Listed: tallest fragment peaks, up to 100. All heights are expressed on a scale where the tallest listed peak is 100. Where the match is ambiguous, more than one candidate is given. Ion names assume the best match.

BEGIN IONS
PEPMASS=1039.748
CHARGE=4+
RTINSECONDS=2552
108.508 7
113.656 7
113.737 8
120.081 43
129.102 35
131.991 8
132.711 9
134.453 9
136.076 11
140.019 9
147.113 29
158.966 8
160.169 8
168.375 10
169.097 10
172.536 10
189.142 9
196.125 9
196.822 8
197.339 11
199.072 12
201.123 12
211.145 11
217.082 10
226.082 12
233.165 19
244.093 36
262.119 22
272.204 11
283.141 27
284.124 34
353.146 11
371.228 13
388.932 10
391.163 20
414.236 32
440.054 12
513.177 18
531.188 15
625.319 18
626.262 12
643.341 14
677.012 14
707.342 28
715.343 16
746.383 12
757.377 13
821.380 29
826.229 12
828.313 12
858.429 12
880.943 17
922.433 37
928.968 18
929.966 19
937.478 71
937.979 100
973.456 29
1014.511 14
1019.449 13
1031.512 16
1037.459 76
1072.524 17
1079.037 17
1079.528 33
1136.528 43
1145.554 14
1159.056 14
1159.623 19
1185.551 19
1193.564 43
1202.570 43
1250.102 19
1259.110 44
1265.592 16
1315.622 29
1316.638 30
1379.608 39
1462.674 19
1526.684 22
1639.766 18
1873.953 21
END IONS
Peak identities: {"120.081": "immonium F", "129.102": "y1-H2O", "136.076": "immonium Y", "147.113": "y1", "284.124": "internal-PGE", "371.228": "y3-H2O", "391.163": "internal-FNE", "643.341": "y6-CH4SO", "707.342": "y6", "715.343": "internal-PLFNEN", "746.383": "internal-PYTQQK", "821.380": "y7", "858.429": "y8-CH4SO", "922.433": "y8", "973.456": "y9-CH4SO", "1014.511": "b17++", "1019.449": "y9-H2O", "1037.459": "y9", "1072.524": "y10-CH4SO", "1136.528": "y10", "1159.056": "b20++", "1193.564": "b21-H2O++", "1202.570": "b21++", "1250.102": "b22-H2O++", "1259.110": "b22++", "1315.622": "y12-CH4SO", "1379.608": "y12", "1526.684": "y13", "1639.766": "y14"}
Possible peptides: {"INDKPYTQQKPLFNENPGECSILFNEVDTNGNM[+15.9949]EIK": "probable"}
PTMs: oxidation on M33
Explained intensity: 46%
Cleavages seen: 12 of 35
Observed mass: 4154.963 Da

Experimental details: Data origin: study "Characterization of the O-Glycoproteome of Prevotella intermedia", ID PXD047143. Material from Prevotella intermedia ATCC 25611 = DSM 20706 was analysed. Conditions of this sample: strain: ATCC 25611. Enzyme used for proteolysis: trypsin. These spectra were measured on Orbitrap Fusion Lumos.